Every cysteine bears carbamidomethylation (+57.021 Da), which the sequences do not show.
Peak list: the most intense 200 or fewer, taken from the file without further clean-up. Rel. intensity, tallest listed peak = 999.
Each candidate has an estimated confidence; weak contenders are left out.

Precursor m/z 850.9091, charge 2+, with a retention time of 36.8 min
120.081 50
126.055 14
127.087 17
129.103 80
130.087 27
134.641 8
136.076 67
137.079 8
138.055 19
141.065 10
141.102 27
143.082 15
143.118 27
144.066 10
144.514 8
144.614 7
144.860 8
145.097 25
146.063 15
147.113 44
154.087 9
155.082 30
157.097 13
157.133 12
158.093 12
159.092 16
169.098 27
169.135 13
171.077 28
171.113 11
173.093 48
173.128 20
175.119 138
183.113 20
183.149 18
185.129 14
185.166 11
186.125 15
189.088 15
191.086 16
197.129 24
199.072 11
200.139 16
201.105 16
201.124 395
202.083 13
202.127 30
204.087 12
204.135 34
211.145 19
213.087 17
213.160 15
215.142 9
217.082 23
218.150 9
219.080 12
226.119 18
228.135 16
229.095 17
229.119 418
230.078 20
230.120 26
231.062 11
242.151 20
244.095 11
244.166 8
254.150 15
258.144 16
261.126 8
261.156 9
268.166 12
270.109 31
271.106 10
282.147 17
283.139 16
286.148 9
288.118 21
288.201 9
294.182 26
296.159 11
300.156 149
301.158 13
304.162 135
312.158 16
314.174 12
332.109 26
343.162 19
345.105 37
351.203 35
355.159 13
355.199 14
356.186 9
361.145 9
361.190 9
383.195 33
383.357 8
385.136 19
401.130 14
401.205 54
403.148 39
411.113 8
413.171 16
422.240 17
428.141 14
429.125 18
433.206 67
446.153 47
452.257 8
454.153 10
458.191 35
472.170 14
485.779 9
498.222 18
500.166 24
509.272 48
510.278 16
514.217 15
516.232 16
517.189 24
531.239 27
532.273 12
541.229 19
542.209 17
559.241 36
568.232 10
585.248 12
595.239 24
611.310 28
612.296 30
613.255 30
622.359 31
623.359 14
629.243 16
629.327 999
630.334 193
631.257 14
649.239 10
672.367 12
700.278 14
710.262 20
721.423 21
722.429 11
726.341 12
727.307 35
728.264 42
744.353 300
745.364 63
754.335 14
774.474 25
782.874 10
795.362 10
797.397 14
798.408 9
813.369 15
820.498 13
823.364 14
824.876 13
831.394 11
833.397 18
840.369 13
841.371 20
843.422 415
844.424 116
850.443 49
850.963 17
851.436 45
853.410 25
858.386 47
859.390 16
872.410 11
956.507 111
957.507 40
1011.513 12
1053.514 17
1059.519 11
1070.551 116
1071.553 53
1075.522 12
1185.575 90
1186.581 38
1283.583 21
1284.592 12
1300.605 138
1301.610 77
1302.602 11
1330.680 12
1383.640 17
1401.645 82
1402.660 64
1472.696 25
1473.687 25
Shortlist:
* DLATDDNIVDPVEER: almost certain
Mods: none; Formula: C70H113N19O30; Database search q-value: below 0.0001; Residues whose order the peaks leave open: D1-L2
Labelled peaks: 175.119 [y(1)]; 304.162 [y(2)]; 433.206 [y(3)]; 532.273 [y(4)]; 629.327 [y(5)]; 744.353 [y(6)]; 843.422 [y(7)]; 956.507 [y(8)]; 1070.551 [y(9)]; 1185.575 [y(10)]; 1300.605 [y(11)]; 1401.645 [y(12)]; 1472.696 [y(13)]; 229.119 [b(2)]; 300.156 [b(3)]; 401.205 [b(4)]; 516.232 [b(5)]; 631.257 [b(6)]; 858.386 [b(8)]; 158.093 [y(1)-NH3]; 611.310 [y(5)-H2O]; 612.296 [y(5)-NH3]; 726.341 [y(6)-H2O]; 1053.514 [y(9)-NH3]; 1283.583 [y(11)-NH3]; 1383.640 [y(12)-H2O]; 282.147 [b(3)-H2O]; 383.195 [b(4)-H2O]; 498.222 [b(5)-H2O]; 840.369 [b(8)-H2O]; 201.124 [a(2)]; 145.097 [internal-AT-CO]; 155.082 [internal-AT-H2O]; 157.133 [internal-LA-CO]; 169.135 [internal-PV-CO]; 173.093 [internal-AT]; 185.129 [internal-LA]; 185.166 [internal-IV-CO]; 189.088 [internal-TD-CO]; 197.129 [internal-PV]; 199.072 [internal-TD-H2O]; 200.139 [internal-NI-CO]; 202.083 [internal-DN-CO]; 213.087 [internal-DP]; 213.160 [internal-IV]; 217.082 [internal-TD]; 228.135 [internal-NI]; 230.078 [internal-DN]; 231.062 [internal-DD]; 270.109 [internal-ATD-H2O]; 288.118 [internal-ATD]; 312.158 [internal-VDP]; 332.109 [internal-TDD]; 343.162 [internal-DNI]; 345.105 [internal-DDN]; 403.148 [internal-ATDD]; 446.153 [internal-TDDN]; 458.191 [internal-DDNI]; 202.127 [a(2) isotope]; 230.120 [b(2) isotope]; 301.158 [b(3) isotope]; 630.334 [y(5) isotope]; 844.424 [y(7) isotope]; 859.390 [b(8) isotope]; 957.507 [y(8) isotope]; 1071.553 [y(9) isotope]; 1186.581 [y(10) isotope]; 1284.592 [y(11)-NH3 isotope]; 1301.610 [y(11) isotope]; 1402.660 [y(12) isotope]; 1473.687 [y(13) isotope]

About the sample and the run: Digestion: trypsin. Analysis was carried out on Q Exactive HF.